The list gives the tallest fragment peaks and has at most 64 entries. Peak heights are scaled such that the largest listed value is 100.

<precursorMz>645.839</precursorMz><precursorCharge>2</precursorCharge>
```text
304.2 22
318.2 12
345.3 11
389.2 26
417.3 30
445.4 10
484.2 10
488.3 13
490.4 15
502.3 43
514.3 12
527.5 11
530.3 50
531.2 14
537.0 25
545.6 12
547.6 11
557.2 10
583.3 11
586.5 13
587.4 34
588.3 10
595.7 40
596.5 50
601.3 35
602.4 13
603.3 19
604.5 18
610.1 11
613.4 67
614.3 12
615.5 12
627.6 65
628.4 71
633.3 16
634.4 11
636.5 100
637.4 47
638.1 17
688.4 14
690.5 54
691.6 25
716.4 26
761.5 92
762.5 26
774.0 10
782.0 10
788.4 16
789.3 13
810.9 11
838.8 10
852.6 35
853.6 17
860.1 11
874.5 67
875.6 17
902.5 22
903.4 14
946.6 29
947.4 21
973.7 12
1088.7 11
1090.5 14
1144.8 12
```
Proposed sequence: MADVIASTGALNK
How sure: 99%
Bonds covered: 8 of 12 | Stretches of unproven order: M1-A2, A10-K13
Assignments: b3 = 318.2, a4 = 389.2, b4 = 417.3, y4 = 445.4, y5 = 502.3, b5 = 530.3, b5 iso1 = 531.2, b6-H2O = 583.3, b6 = 601.3, b6 iso1 = 602.4, y6 = 603.3, parent-H2O^2 = 636.5, b7 = 688.4, y7 = 690.5, y7 iso1 = 691.6, y8 = 761.5, y8 iso1 = 762.5, y9 = 874.5, y9 iso1 = 875.6, y10 = 973.7, y11 = 1088.7

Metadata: The study covers Bathymodiolus thermophilus and Bathymodiolus azoricus. Sample conditions: material: gill tissue. The proteins had been digested by trypsin. Fragment m/z values are accurate only to about 0.5.